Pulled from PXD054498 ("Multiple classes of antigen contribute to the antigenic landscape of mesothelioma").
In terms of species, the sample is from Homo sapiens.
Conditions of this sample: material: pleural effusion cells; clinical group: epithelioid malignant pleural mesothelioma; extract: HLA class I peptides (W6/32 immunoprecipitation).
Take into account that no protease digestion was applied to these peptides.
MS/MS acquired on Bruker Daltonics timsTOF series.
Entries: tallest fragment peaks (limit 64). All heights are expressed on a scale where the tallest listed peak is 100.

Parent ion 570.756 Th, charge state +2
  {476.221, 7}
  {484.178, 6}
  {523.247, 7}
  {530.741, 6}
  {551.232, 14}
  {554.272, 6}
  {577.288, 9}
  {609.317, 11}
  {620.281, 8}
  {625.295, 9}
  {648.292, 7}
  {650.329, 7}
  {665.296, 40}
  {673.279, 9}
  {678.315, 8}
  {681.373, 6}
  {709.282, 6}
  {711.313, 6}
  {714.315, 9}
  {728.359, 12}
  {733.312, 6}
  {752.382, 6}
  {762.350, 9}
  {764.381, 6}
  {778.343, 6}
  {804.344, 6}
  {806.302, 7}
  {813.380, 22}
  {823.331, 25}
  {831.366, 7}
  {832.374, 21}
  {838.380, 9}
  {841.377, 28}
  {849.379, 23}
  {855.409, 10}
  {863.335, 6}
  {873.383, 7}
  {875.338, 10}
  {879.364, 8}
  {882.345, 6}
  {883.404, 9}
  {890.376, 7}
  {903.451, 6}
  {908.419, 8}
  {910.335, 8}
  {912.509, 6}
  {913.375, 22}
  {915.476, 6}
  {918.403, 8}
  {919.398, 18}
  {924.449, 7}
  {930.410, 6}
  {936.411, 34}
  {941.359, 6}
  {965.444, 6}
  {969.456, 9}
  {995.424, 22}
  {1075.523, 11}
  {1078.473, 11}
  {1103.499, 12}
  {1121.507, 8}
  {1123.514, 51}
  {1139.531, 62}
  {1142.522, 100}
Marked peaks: y(8) (913.375), b(6) (665.296), b(7) (762.350), b(8) (849.379), b(9) (936.411), b(8)-H2O (831.366), b(9)-H2O (918.403), a(9) (908.419)
Candidates, best first: {"NLADHNPSSW": 0.99}
PTMs: none | Theoretical neutral mass: 1139.4996 Da | Share of listed intensity explained: 17% | Bond coverage: 5 of 9 | Protein's organism: Homo sapiens | Precursor neutral mass: 1139.497 Da